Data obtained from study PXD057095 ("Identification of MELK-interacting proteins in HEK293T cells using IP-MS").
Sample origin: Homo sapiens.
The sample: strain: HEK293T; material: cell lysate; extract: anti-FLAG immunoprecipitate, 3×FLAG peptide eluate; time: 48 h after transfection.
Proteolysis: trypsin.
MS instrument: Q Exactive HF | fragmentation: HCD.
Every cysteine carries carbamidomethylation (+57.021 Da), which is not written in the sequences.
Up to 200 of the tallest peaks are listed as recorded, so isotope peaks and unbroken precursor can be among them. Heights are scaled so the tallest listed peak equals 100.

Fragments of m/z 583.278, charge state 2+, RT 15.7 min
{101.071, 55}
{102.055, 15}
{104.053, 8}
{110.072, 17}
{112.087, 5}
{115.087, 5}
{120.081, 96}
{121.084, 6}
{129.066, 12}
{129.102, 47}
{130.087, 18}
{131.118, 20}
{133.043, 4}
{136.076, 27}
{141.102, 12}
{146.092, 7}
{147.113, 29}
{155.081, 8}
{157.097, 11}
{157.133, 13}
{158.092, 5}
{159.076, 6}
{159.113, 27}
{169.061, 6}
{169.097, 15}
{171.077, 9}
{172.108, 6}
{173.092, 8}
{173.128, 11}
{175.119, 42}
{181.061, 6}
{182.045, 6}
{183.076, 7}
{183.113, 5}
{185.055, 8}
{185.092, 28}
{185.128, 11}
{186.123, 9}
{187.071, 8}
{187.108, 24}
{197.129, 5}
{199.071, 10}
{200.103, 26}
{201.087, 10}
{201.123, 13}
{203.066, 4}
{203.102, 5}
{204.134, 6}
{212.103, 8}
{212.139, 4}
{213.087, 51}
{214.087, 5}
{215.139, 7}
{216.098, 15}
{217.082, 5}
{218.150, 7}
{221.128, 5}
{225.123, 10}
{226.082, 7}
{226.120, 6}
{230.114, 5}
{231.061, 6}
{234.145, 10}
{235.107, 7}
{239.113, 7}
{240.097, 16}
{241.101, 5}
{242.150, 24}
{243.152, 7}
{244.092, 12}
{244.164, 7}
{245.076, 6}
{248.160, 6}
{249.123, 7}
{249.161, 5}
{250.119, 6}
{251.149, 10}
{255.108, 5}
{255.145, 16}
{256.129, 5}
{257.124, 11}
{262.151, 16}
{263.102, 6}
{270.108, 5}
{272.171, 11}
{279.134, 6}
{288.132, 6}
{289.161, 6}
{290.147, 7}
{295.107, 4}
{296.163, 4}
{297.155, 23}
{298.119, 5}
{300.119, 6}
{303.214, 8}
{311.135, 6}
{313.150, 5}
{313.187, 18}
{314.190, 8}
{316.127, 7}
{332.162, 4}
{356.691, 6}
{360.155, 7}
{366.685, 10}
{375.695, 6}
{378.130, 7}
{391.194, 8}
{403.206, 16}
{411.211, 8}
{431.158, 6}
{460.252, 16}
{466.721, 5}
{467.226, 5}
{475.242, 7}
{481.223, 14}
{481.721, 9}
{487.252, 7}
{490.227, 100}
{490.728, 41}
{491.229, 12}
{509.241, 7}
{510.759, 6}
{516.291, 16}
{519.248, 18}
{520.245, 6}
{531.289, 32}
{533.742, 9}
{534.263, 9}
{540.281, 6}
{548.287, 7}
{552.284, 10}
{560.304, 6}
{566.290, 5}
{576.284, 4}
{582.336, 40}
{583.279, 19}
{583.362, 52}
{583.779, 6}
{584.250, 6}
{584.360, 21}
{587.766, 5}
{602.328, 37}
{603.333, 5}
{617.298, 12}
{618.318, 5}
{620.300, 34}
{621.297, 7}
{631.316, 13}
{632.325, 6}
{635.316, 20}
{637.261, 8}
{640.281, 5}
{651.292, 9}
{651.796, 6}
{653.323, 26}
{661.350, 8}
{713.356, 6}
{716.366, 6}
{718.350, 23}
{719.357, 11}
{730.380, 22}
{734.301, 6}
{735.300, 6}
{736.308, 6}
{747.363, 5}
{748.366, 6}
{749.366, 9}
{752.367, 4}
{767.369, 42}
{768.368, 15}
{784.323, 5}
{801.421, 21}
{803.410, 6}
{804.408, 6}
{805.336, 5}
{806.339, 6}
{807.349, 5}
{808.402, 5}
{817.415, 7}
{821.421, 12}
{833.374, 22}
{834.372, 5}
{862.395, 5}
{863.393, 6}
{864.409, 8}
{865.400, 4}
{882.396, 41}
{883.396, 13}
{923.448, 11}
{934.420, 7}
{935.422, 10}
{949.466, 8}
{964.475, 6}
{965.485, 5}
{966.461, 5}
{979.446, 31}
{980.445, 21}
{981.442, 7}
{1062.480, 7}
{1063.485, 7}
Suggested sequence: VSPDFTQESR 99%
Elemental formula: C49H76N14O19 | Calculated mass: 1164.5411 Da | Organism: Homo sapiens | Neutral mass: 1164.541 Da
Identified fragments:
imm. Q 101.071
imm. E 102.055
imm. R-NH3 112.087
imm. F 120.081
imm. F M+1 121.084
y(1)-NH3+ 158.092
a(2)+ 159.113
b(2)-H2O+ 169.097
y(1)+ 175.119
b(2)+ 187.108
y(2)+ 262.151
internal SPD 300.119
internal PDF 360.155
y(3)+ 391.194
y(8)-H2O++ 481.223
y(8)-H2O++ M+1 481.721
y(8)++ 490.227
y(8)++ M+1 490.728
y(8)++ M+2 491.229
y(4)+ 519.248
y(9)++ 533.742
precursor++ 583.279
precursor++ M+1 583.779
y(5)+ 620.300
y(6)+ 767.369
y(6)+ M+1 768.368
y(7)+ 882.396
y(7)+ M+1 883.396
y(8)+ 979.446
y(8)+ M+1 980.445
y(8)+ M+2 981.442